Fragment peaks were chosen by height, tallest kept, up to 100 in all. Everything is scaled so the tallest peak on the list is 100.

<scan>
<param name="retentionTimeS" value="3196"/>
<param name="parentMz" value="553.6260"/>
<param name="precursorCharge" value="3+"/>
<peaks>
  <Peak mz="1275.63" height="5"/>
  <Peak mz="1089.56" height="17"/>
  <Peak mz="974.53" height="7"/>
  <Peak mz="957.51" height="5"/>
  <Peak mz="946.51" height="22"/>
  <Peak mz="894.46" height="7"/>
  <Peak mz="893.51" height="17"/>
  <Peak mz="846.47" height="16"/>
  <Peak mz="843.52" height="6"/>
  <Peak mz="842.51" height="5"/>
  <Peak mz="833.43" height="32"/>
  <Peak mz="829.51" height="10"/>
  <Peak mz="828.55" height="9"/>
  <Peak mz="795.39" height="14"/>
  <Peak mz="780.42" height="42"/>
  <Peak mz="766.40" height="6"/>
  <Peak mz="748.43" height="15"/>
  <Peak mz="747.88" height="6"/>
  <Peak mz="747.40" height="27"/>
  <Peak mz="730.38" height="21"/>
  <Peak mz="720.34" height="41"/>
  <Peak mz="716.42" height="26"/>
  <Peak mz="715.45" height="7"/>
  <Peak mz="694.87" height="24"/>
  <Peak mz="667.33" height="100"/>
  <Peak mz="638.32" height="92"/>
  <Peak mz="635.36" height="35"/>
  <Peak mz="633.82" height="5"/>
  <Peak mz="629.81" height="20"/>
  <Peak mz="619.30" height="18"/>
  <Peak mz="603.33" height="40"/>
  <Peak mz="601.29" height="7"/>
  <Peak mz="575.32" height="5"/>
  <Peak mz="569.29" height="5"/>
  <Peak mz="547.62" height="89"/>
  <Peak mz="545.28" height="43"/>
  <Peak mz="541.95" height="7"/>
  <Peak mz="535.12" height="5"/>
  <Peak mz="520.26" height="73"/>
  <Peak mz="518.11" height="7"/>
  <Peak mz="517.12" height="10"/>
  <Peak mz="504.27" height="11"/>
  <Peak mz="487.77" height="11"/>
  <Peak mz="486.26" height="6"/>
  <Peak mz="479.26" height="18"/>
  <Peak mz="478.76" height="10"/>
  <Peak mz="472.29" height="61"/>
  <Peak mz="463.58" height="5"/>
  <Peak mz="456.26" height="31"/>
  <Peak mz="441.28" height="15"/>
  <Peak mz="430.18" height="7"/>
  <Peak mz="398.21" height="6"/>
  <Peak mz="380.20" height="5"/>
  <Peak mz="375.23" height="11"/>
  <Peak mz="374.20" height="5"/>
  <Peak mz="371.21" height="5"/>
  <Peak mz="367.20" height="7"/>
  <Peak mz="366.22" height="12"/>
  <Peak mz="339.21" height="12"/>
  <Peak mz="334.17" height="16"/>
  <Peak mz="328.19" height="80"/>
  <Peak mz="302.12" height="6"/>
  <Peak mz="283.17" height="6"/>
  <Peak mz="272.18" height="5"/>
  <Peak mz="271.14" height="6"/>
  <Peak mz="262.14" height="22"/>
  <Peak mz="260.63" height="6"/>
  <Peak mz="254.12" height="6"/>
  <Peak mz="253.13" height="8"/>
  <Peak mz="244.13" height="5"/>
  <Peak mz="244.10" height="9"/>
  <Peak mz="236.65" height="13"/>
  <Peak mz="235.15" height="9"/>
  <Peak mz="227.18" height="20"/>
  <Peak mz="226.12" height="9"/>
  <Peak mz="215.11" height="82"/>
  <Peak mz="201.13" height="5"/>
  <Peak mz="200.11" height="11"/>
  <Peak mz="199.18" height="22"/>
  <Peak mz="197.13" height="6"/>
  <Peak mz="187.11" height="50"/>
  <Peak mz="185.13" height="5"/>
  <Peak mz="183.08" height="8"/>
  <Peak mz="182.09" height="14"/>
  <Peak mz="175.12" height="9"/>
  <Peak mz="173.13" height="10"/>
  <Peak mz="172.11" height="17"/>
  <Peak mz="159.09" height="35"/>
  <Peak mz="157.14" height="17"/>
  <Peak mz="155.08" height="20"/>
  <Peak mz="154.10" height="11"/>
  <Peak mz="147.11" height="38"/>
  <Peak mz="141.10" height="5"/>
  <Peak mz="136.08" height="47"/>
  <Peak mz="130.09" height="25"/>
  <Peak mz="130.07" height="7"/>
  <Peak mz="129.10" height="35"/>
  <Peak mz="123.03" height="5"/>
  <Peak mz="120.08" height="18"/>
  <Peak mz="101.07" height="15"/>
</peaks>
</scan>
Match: QAALWDQVKDELDK [confident]
Elemental formula: C73H115N19O25
Intensity explained: 47%
Backbone bonds with an ion: 11 of 13
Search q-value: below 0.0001
Measured neutral mass: 1657.856 Da
Order taken from the database: Q1-A2, E11-L12
Peak assignments: 101.07 = a1; 129.10 = y1-H2O; 130.09 = y1-NH3; 147.11 = y1; 157.14 = AL-CO internal; 159.09 = imm(W); 172.11 = a2; 182.09 = b2-H2O; 183.08 = b2-NH3; 185.13 = AL internal; 200.11 = b2; 244.10 = DQ internal; 244.13 = y2-H2O; 253.13 = b3-H2O; 254.12 = b3-NH3; 262.14 = y2; 271.14 = b3; 302.12 = WD internal; 366.22 = b4-H2O; 367.20 = b4-NH3; 374.20 = y6++; 430.18 = WDQ internal; 463.58 = y11+++; 478.76 = y8-H2O++; 479.26 = y8-NH3++; 486.26 = y4-H2O; 487.77 = y8++; 504.27 = y4; 545.28 = y9++; 547.62 = parent-H2O+++; 569.29 = b10-H2O++; 601.29 = y5-H2O; 619.30 = y5; 629.81 = y10-NH3++; 633.82 = b11-H2O++; 638.32 = y10++; 667.33 = b6-H2O; 694.87 = y11++; 730.38 = y12++; 747.40 = y6; 747.88 = b13-H2O++; 795.39 = b7-H2O; 846.47 = y7; 894.46 = b8-H2O; 957.51 = y8-NH3; 974.53 = y8; 1089.56 = y9; 1275.63 = y10
Looks chimeric with: DVLLFPTM(+15.99)R, 2+, precursor 554.30. Ions: 175.12 = y1; 215.11 = b2; 328.19 = b3; 441.28 = b4; 520.26 = y4; 780.42 = y6; 893.51 = y7

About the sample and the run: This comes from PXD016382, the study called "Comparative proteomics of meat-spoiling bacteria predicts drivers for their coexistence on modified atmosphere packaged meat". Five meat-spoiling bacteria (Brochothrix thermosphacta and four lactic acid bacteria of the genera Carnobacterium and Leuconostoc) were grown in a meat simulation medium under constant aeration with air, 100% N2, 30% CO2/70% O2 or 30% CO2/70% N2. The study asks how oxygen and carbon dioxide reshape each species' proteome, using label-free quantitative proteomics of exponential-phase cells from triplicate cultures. Digested with trypsin. Spectra were recorded on Q Exactive HF-X using HCD fragmentation.